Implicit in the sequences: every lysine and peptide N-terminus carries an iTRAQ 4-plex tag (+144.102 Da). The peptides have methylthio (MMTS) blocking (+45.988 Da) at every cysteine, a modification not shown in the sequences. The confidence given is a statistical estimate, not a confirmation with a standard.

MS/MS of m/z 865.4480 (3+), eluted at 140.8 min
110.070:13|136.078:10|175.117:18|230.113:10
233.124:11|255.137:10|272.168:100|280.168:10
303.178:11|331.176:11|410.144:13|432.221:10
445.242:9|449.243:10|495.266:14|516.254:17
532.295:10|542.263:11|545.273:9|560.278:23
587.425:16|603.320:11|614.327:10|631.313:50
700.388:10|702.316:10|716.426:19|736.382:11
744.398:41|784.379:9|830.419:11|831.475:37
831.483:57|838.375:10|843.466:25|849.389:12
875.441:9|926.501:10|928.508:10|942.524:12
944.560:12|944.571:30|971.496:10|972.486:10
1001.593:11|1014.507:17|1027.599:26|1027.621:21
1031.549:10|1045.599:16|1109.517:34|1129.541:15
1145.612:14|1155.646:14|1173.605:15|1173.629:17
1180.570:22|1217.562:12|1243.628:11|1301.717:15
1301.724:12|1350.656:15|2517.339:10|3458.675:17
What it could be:
1) KAVEDLTQAGIAPYCLSLDPR (confidence 99%)
Monoisotopic mass: 2593.3488 Da
Error: -10.2 ppm
Explained intensity: 34%
Cleavages seen: 11 of 20
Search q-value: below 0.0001
Organism: Acidithiobacillus ferrooxidans
Precursor neutral mass: 2593.322 Da
Peak annotations: 175.117 (y1), 272.168 (y2), 700.388 (y6), 849.389 (y7), 1109.517 (y9), 1180.570 (y10), 1350.656 (y12), 831.483 (b5), 944.560 (b6), 1045.599 (b7), 1301.724 (b10), 1027.599 (b7-H2O), 1155.646 (b8-H2O), 445.242 (internal IAPY), 136.078 (immonium Y)

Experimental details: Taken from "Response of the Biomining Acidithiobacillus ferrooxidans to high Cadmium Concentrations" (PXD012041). The sample analysed here came from Acidithiobacillus ferrooxidans ATCC 53993. Sample details: strain: ATCC 53993; material: cells; itraq mix: control (114), adapted to 100 mM CdSO4 (115), 60 min shock in 75 mM CdSO4 (116). Proteolysis was carried out with trypsin. The peptides were measured on TripleTOF 5600.